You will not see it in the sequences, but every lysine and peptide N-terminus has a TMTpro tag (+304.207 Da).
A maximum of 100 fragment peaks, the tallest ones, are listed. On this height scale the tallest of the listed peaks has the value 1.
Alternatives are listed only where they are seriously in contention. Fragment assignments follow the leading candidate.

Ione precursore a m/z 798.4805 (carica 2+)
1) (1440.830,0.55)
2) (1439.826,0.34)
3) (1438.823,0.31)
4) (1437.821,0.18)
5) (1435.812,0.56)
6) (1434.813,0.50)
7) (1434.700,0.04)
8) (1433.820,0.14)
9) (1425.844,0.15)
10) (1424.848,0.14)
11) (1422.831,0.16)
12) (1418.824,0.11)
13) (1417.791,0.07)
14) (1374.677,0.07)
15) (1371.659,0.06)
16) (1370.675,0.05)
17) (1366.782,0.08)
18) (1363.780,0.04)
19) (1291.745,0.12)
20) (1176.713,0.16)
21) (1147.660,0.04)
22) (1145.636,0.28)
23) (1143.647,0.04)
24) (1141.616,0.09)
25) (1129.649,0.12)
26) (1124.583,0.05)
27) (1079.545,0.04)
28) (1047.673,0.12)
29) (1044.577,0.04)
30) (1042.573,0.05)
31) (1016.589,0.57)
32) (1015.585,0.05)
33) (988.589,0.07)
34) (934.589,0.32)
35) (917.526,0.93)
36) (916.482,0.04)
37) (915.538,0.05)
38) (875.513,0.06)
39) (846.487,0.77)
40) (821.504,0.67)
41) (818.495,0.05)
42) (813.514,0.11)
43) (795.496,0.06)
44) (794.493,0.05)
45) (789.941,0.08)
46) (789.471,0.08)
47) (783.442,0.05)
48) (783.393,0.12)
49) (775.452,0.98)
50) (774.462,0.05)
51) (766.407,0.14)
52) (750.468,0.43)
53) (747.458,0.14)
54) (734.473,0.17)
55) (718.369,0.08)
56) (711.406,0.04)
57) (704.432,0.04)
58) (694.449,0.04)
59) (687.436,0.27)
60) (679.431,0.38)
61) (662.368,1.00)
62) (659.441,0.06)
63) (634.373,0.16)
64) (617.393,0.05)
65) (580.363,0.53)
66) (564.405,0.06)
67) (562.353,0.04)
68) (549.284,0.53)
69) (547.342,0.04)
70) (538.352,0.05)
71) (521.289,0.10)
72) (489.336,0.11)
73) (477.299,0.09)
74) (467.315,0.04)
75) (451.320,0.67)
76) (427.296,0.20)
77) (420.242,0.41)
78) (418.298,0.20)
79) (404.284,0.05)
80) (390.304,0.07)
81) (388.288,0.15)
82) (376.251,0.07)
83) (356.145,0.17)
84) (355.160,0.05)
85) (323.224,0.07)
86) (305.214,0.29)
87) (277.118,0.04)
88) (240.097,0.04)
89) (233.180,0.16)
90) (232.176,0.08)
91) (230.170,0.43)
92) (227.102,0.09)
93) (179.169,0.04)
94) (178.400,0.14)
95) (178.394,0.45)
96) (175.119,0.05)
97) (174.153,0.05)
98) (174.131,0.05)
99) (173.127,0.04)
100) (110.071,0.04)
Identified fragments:
451.320  y1
580.363  y2
679.431  y3
750.468  y4
821.504  y5
934.589  y6
1047.673  y7
1176.713  y8
420.242  b1
549.284  b2
662.368  b3
775.452  b4
846.487  b5
917.526  b6
1016.589  b7
1145.636  b8
562.353  y2-H2O
521.289  a2
634.373  a3
747.458  a4
818.495  a5
789.471  parent-H2O(2+)
305.214  tag ion
Plausible peptides:
1) DELIAAVEK (confidence 0.99)
Monoisotopic mass: 1594.9427 Da; Mass error: +2.3 ppm; Matched intensity: 52%; From protein: Binder of USO1 and GRH1 protein 1 (BUG1, Q12191); Position in protein: 254-262; Observed mass: 1594.946 Da; Order not shown by the fragments: none

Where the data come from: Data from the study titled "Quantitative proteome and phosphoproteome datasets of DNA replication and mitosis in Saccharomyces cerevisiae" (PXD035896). Organism of origin: Saccharomyces cerevisiae. Conditions of this sample: strain: W303; material: cells; genotype: wild type; medium: YEPD (yeast extract, peptone, glucose); method: TMT isobaric labelling. Digested with trypsin. The method of fragmentation was HCD.